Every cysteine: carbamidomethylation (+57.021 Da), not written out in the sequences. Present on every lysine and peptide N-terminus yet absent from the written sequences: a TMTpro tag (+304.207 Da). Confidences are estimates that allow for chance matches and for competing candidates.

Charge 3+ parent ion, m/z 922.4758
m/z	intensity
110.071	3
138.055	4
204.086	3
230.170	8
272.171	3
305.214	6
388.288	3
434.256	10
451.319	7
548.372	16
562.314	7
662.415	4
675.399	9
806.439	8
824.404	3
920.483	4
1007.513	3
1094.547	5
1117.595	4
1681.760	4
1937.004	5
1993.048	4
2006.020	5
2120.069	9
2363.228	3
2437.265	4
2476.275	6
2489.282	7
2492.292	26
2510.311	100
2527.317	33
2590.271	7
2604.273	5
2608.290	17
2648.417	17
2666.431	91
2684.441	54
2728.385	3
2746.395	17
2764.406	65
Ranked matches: {"EQLMNSSLGSGTASLRS(ph)NPK": "45%", "EQLMNSSLGSGTAS(ph)LRSNPK": "25%", "EQLMNSSLGS(ph)GTASLRSNPK": "15%", "EQLMNSSLGSGT(ph)ASLRSNPK": "10%"}
Source protein: Disks large homolog 4 (Dlg4, P31016); Location: 409-428; Organism: Rattus norvegicus
Annotated peaks, taking the likeliest candidate: 305.21 tag ion, 434.26 b1, 451.32 y1, 548.37 y2, 562.31 b2, 662.42 y3, 675.40 b3, 806.44 b4, 920.48 b5, 1007.51 b6, 1094.55 b7, 1117.60 y19-H3PO4^2, 1937.00 b16, 1993.05 y17-H3PO4, 2006.02 b17-H3PO4, 2120.07 b18-H3PO4

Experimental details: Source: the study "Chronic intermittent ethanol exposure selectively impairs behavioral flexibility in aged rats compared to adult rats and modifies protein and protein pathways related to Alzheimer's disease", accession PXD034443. The sample was prepared from Rattus norvegicus. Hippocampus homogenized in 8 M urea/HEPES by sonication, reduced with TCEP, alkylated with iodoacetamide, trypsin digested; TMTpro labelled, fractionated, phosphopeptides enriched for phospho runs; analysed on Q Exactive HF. Conditions of this sample: material: hippocampus; time: aged (70 weeks old at start); extract: phosphopeptide enrichment; tmt mix: ethanol gavage and water gavage rats; fraction: 4. Digestion: trypsin. Instrument for these spectra: Q Exactive HF.